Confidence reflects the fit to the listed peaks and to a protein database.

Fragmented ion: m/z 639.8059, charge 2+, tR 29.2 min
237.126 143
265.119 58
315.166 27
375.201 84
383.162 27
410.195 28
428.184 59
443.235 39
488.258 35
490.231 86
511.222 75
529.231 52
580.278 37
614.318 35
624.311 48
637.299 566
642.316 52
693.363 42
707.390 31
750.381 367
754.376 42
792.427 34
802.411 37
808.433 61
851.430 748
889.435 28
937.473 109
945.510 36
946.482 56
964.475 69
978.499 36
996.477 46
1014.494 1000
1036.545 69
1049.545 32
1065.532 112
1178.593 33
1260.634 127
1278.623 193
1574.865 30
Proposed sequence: TYYTLFDAER
Assignment confidence: 0.99
PTMs: none
Formula: C59H83N13O19
Precursor error: +3.5 ppm
Matched intensity: 72%
Bonds covered: 6 of 9
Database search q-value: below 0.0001
Measured neutral mass: 1277.597 Da
Residues whose order the peaks leave open: T1-Y2, A8-R10
Fragment ions:
237.13,a2
265.12,b2
375.20,y3
428.18,b3
490.23,y4
511.22,b4-H2O
529.23,b4
580.28,y9-H2O^2
614.32,a5
624.31,b5-H2O
637.30,y5
642.32,b5
750.38,y6
851.43,y7
996.48,y8-H2O
1014.49,y8

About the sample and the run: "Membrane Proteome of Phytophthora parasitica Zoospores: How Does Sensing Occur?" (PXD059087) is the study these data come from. Sample organism: Phytophthora nicotianae. The proteins had been digested by trypsin. Which instrument? timsTOF Pro.